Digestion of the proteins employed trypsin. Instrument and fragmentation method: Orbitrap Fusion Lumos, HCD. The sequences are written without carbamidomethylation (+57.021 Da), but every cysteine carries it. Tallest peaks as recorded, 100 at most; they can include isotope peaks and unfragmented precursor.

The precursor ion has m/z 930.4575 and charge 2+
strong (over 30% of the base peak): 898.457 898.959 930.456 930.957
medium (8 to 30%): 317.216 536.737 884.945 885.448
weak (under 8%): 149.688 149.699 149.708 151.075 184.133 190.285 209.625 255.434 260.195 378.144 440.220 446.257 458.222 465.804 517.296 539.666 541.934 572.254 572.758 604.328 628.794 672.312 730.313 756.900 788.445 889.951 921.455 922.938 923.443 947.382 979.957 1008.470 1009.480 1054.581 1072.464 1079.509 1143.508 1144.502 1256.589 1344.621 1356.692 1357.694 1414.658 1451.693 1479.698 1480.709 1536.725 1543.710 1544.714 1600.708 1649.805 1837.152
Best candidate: M[+15.9949]AERPEVQDALSAEGLK (confidence 0.99)
Calculated mass: 1858.9095 Da
Explained intensity: 87%
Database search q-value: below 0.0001
Observed mass: 1858.900 Da
Residues the ladder does not order: M1-E3, P5-E6, V7-D9, L16-K17
Matched peaks: precursor^2 = 930.456, precursor-CH4SO^2 = 898.457, precursor^2+i = 930.957, precursor-CH4SO^2+i = 898.959, y3 = 317.216, b9^2 = 536.737, b9-CH4SO = 1008.470, y13 = 1356.692, y8 = 788.445, b9 = 1072.464, b14-CH4SO = 1479.698, b11 = 1256.589, b10^2 = 572.254, b14 = 1543.710, y6 = 604.328, y13+i = 1357.694, b15-CH4SO = 1536.725, b10+i = 1144.502, precursor-H2O^2 = 921.455, b14+i = 1544.714, y4 = 446.257, y5 = 517.296, b16-CH4SO = 1649.805, b14-CH4SO+i = 1480.709, b15 = 1600.708, b10 = 1143.508, b10^2+i = 572.758, b12^2 = 672.312, b13 = 1414.658, b11^2 = 628.794, b9-CH4SO+i = 1009.480, b10-CH4SO = 1079.509, y14^2 = 756.900, b6 = 730.313, b4-CH4SO = 440.220, y2 = 260.195